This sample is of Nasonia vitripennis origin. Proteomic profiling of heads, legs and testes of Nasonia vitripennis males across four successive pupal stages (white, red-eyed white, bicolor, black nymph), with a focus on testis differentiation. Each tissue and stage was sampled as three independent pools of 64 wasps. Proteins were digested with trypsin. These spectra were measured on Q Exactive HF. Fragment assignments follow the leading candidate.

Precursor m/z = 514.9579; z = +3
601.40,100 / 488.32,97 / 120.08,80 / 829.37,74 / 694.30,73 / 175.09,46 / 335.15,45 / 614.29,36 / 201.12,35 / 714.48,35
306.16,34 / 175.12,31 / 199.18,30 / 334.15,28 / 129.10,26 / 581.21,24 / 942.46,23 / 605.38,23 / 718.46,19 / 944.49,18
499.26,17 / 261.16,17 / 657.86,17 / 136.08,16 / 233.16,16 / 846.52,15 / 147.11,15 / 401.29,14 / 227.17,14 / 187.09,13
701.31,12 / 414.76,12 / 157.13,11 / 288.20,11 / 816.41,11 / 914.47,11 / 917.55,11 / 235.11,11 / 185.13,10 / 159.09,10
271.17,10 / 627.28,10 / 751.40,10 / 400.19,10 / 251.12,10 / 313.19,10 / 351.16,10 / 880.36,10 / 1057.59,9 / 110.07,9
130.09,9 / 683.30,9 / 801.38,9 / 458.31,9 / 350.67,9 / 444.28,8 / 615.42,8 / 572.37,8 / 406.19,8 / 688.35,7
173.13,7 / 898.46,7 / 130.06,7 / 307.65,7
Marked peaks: 175.12 y1+ +R; 288.20 y2+ +L; 401.29 y3+ +I; 488.32 y4+ +S; 601.40 y5+ +L; 714.48 y6+ +I; 400.19 b3+ +DRQ; 499.26 b4+ +V; 614.29 b5+ +D; 307.65 b5++; 701.31 b6+ +S; 351.16 b6++; 829.37 b7+ +Q; 942.46 b8+ +I; 271.17 y2-NH3+; 683.30 b6-H2O+; 406.19 b7-H2O++; 801.38 a7+; 914.47 a8+
Sequences that fit:
1. DRQVDSQILSILR (99%)
Molecular formula: C65H115N21O22
Precursor error: -0.4 ppm
Explained intensity: 39%
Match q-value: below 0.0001
Protein: NADH dehydrogenase [ubiquinone] 1 beta subcomplex subunit 10 (100115781, A0A7M6UDI7)
Position in protein: 74-86
Organism: Nasonia vitripennis
Precursor neutral mass: 1541.852 Da
Order not shown by the fragments: D1-Q3